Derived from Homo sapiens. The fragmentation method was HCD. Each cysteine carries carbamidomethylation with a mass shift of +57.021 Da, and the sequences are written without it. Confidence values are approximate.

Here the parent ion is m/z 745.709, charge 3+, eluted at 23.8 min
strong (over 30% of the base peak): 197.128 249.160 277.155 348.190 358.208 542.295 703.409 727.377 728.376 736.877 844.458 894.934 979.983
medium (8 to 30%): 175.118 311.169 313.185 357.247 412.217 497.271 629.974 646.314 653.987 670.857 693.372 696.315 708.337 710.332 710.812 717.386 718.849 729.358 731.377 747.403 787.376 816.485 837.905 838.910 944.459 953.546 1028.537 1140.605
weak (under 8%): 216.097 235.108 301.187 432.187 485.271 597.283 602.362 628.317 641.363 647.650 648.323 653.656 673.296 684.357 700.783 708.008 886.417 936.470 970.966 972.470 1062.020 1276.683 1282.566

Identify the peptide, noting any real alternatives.
#1 LYAVNTHCHADHITGSGLLR (99%)

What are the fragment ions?
m/z 175.118: y1
m/z 249.160: a2
m/z 277.155: b2
m/z 348.190: b3
m/z 602.362: y6
m/z 629.974: y17+++
m/z 653.656: y18+++
m/z 703.409: y7
m/z 708.008: y19+++
m/z 710.332: y13-NH3++
m/z 718.849: y13++
m/z 787.376: y14++
m/z 816.485: y8
m/z 837.905: y15++
m/z 886.417: y16-NH3++
m/z 894.934: y16++
m/z 944.459: y17++
m/z 953.546: y9
m/z 970.966: y18-H2O++
m/z 979.983: y18++
m/z 1276.683: y12
m/z 1282.566: b11